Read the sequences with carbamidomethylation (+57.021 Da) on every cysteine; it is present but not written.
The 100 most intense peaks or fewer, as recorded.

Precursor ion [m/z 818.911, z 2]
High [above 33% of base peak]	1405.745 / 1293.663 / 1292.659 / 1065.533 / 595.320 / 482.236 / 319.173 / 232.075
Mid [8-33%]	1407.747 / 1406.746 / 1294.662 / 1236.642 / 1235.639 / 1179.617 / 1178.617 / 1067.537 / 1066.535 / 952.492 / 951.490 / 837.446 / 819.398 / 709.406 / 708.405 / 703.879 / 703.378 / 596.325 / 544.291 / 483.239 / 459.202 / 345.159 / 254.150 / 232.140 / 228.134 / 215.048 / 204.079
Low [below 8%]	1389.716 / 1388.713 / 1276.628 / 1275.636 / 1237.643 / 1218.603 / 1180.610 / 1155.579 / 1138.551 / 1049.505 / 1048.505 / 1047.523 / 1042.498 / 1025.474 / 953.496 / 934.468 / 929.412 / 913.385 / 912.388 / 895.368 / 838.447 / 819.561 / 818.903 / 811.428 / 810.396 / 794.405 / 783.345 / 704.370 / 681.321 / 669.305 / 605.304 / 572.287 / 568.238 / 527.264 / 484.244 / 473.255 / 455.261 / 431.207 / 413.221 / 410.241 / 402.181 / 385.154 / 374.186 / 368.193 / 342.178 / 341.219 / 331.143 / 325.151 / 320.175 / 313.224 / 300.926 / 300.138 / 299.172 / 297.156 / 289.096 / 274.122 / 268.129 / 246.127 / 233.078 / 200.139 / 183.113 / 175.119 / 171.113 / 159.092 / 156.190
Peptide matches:
* ACLGGLNNELIYSGR (prob. 99%)
Mods: only the fixed ones | Intensity explained: 86% | Backbone bonds with an ion: 13 of 14 | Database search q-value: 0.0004 | Neutral mass: 1635.807 Da | Order not fixed by the main ion series: A1-C2
Labelled peaks: y1 175.119, y2 232.140, y3 319.173, y4 482.236, y5 595.320, y6 708.405, y7 837.446, y8 951.490, y9 1065.533, y10 1178.617, y11 1235.639, y12 1292.659, y13 1405.745, y13²⁺ 703.378, b2 232.075, b3 345.159, b4 402.181, b5 459.202, b6 572.287, b9 929.412, b10 1042.498, b11 1155.579, y8-NH3 934.468, y9-H2O 1047.523, y9-NH3 1048.505, y11-NH3 1218.603, y12-NH3 1275.636, y13-NH3 1388.713, b7-NH3 669.305, b8-NH3 783.345, b9-NH3 912.388, b10-NH3 1025.474, b11-NH3 1138.551, a2 204.079, a4 374.186, a5 431.207, a6 544.291, precursor-NH3²⁺ 810.396, internal-LG 171.113, internal-LN-CO 200.139, internal-LN 228.134, internal-CL-CO 246.127, internal-CL 274.122, internal-CLG 331.143, internal-LGGL 341.219, internal-LNN 342.178, b2 M+1 233.078, y3 M+1 320.175, y4 M+1 483.239, y4 M+2 484.244, y5 M+1 596.325, y13²⁺ M+1 703.879, y6 M+1 709.406, y7 M+1 838.447, b9-NH3 M+1 913.385, y8 M+1 952.492, y8 M+2 953.496, y9-NH3 M+1 1049.505, y9 M+1 1066.535, y9 M+2 1067.537, y10 M+1 1179.617, y11 M+1 1236.642, y11 M+2 1237.643, y12 M+1 1293.663, y12 M+2 1294.662, y13-NH3 M+1 1389.716, y13 M+1 1406.746, y13 M+2 1407.747

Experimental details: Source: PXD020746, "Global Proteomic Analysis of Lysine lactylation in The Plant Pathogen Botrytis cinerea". Proteome-wide survey of lysine lactylation in the necrotrophic plant pathogen Botrytis cinerea. Mycelial proteins from a pooled set of cultures were digested, lactylated peptides were enriched with a pan anti-lactyllysine antibody and identified by LC-MS/MS; there is no comparison between conditions. Mycelia grown in YEPD, lysed in urea buffer, TCA/acetone precipitated, trypsin digested, high-pH reverse-phase fractionated, anti-lactyllysine immunoaffinity enriched; nanoLC C18 reversed-phase, Q Exactive Orbitrap data-dependent MS/MS. Sample conditions: organism: Botrytis cinerea; strain: B05.10; material: mycelium; genotype: wild type; medium: YEPD; extract: anti-lactyllysine enriched tryptic peptides. Protease used: trypsin. Run on Q Exactive HF, fragmented with HCD.